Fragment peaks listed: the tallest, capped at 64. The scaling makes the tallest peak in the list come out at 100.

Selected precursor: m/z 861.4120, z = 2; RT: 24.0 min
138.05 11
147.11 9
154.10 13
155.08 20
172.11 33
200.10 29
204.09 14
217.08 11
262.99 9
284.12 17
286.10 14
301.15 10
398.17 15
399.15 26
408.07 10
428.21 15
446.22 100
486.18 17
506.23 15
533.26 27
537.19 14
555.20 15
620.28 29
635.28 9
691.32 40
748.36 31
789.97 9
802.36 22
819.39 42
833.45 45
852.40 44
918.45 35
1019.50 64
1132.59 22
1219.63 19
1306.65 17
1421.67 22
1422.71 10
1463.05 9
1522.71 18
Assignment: QATDSSLTVQASSPSDK (0.99)
Mods: none | Intensity explained: 73% | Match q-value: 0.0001 | Order taken from the database: Q1-A2, P14-D16
Assignments:
mz,ion
147.11,y(1) +K
446.22,y(4) +PSD
533.26,y(5) +S
620.28,y(6) +S
691.32,y(7) +A
819.39,y(8) +Q
918.45,y(9) +V
1019.50,y(10) +T
1132.59,y(11) +L
1219.63,y(12) +S
1306.65,y(13) +S
1421.67,y(14) +D
1522.71,y(15) +T
200.10,b(2) +QA
301.15,b(3) +T
428.21,y(4)-H2O
802.36,y(8)-NH3
284.12,b(3)-NH3
398.17,b(4)-H2O
399.15,b(4)-NH3
486.18,b(5)-NH3
172.11,a(2)
852.40,p-H2O 2+
217.08,internal TD

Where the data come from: The sample analysed here came from Arabidopsis thaliana. The peptides result from digestion with trypsin. Peptides were fragmented with HCD and the spectra were recorded on Orbitrap Exploris 480.